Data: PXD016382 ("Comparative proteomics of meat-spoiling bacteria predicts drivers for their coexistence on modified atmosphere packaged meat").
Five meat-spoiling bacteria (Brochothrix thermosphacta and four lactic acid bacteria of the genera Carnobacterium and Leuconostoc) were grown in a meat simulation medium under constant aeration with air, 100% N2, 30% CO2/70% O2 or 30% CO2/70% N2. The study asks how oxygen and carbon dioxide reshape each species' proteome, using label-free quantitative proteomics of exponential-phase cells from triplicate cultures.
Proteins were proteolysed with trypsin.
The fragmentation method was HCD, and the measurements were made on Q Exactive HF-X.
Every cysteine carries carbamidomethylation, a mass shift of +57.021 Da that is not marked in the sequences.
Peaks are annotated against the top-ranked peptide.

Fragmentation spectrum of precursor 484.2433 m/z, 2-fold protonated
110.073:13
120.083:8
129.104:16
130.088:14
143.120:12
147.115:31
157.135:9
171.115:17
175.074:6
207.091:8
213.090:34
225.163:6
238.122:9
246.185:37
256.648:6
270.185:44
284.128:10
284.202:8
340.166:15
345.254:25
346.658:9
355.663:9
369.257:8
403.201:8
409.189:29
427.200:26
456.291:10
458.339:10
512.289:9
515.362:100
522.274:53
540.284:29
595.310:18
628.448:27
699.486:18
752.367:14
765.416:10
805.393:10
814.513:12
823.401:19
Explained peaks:
y4: 595.310
y6 +GL: 765.416
a2: 175.074
imm F: 120.083
Rank 1: DSGLCFLR
Chance of being right: 0.90
Formula: C41H66N12O13S
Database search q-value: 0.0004
Taxon: Carnobacterium divergens
Neutral mass: 966.472 Da
Residues whose order the peaks leave open: D1-S2, G3-L4, C5-R8